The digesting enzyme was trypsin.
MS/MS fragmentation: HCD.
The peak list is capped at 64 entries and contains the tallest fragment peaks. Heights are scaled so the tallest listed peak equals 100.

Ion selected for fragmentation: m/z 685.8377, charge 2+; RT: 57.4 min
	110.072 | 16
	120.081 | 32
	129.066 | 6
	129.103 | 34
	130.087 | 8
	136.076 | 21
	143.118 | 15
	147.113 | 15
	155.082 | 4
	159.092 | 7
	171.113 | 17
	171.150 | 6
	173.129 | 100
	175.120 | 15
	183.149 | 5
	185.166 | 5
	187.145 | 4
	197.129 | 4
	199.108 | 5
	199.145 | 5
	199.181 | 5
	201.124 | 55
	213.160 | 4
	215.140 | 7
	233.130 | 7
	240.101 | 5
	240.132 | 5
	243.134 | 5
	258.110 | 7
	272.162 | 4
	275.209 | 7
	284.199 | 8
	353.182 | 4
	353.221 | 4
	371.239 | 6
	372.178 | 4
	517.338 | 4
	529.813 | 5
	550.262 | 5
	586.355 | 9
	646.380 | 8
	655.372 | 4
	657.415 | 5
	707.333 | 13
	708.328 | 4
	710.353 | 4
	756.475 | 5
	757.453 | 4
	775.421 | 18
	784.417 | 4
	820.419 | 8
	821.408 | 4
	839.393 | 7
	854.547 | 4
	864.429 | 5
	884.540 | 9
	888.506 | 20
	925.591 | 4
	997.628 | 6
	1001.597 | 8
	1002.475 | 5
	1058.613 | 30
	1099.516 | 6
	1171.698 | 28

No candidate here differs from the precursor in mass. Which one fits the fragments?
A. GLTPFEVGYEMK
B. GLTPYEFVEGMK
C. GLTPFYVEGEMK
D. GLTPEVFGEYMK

B, which is GLTPYEFVEGMK.

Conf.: very strong
Peak identities: 147.113: y1, 710.353: y6, 839.393: y7, 1002.475: y8, 1099.516: y9, 550.262: y9^2, 171.113: b2, 272.162: b3, 129.103: y1-H2O, 130.087: y1-NH3, 143.118: a2, 120.081: F immonium, 136.076: Y immonium